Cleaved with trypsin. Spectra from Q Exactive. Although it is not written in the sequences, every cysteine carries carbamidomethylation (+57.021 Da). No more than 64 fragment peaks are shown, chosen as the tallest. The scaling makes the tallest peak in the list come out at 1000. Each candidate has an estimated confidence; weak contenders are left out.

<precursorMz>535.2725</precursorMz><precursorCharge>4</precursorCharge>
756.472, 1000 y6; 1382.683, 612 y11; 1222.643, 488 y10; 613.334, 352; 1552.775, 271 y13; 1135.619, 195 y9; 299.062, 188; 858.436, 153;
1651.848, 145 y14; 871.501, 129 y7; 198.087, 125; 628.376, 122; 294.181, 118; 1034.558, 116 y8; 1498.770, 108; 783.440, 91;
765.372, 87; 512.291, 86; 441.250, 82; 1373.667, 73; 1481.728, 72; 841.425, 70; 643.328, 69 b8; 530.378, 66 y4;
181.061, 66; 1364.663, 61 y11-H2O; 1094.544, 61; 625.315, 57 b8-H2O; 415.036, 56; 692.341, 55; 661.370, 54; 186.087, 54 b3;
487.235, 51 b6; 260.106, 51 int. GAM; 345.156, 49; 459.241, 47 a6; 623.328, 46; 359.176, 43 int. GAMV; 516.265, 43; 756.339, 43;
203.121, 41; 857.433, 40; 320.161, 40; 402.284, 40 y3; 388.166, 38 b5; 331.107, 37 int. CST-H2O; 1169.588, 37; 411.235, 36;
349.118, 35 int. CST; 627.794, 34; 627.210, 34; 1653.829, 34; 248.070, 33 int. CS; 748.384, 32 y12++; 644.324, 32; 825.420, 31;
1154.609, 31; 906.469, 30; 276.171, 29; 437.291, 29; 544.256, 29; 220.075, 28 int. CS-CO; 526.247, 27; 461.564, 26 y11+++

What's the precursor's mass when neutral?
First m/z − 1.00728, then × 4: 2137.061 Da.

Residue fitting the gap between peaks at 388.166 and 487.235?
The match is valine (V): gap 99.069, residue mass 99.068.

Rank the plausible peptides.
GAGAMVVGICSTYDPEKVRK
Match probability: 0.99

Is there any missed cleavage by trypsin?
The peptide has 2, after K17 and R19.

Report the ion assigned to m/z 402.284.
Ion y3 is the peak at m/z 402.284: the last 3 residues (VRK), charge 1+.

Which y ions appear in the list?
y3, y4, y6, y7, y8, y9, y10, y11, y12, y13 and y14.

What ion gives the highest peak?
m/z 756.472, ion y6, the last 6 residues (PEKVRK), charge 1+.